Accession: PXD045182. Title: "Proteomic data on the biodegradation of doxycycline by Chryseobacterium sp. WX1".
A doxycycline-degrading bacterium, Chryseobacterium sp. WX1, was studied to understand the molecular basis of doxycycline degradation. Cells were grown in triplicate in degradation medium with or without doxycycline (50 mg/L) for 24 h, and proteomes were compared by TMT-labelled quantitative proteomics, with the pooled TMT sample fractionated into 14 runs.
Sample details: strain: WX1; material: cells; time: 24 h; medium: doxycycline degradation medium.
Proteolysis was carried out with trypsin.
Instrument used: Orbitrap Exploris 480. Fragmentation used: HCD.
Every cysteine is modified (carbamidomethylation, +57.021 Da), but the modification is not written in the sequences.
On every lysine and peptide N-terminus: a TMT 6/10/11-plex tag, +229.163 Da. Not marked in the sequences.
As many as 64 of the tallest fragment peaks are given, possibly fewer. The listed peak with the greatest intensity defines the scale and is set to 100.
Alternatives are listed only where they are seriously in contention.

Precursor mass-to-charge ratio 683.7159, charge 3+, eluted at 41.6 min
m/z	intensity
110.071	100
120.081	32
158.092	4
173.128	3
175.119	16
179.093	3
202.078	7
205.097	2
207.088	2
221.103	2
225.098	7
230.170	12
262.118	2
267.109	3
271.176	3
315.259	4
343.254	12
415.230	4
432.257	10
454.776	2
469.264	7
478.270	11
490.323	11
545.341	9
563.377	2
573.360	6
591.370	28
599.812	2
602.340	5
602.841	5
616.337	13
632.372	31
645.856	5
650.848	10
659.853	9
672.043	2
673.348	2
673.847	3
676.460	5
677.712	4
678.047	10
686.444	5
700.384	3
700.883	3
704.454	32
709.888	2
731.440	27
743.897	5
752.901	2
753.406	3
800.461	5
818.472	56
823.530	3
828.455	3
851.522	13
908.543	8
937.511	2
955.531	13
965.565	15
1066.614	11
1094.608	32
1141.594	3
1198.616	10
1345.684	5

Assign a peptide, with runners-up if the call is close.
LFTLFGGEHSVSIGSIR
ID confidence: confident
Could also be: none close

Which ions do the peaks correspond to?
110.071 -> imm H, 120.081 -> imm F, 158.092 -> y1-NH3, 175.119 -> y1, 205.097 -> internal FG, 207.088 -> internal HS-H2O, 225.098 -> internal HS, 230.170 -> whole tag, 262.118 -> internal FGG, 267.109 -> internal EH, 271.176 -> y2-NH3, 315.259 -> a1, 343.254 -> b1, 415.230 -> y4-NH3, 432.257 -> y4, 469.264 -> y9-H2O++, 478.270 -> y9++, 490.323 -> b2, 545.341 -> y5, 563.377 -> a3, 573.360 -> b3-H2O, 591.370 -> b3, 599.812 -> y12++, 616.337 -> b9++, 632.372 -> y6, 650.848 -> b10-H2O++, 659.853 -> b10++, 673.348 -> y13++, 673.847 -> y13++ 13C, 676.460 -> a4, 677.712 -> parent-H2O+++, 678.047 -> parent-NH3+++, 686.444 -> b4-H2O, 700.384 -> b11-H2O++, 700.883 -> b11-H2O++ 13C, 704.454 -> b4, 731.440 -> y7, 743.897 -> b12-H2O++, 752.901 -> b12++, 753.406 -> b12++ 13C, 800.461 -> y8-H2O, 818.472 -> y8, 823.530 -> a5, 851.522 -> b5, 908.543 -> b6, 955.531 -> y9, 965.565 -> b7, 1066.614 -> a8, 1094.608 -> b8, 1141.594 -> y11, 1198.616 -> y12, 1345.684 -> y13

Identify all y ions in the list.
y1, y4, y5, y6, y7, y8, y9, y11, y12 and y13.

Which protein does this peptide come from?
Agmatinase (speB, A0ABM8K572, Chryseobacterium gambrini), residues 99 to 115; number of other genes with the same peptide: 2.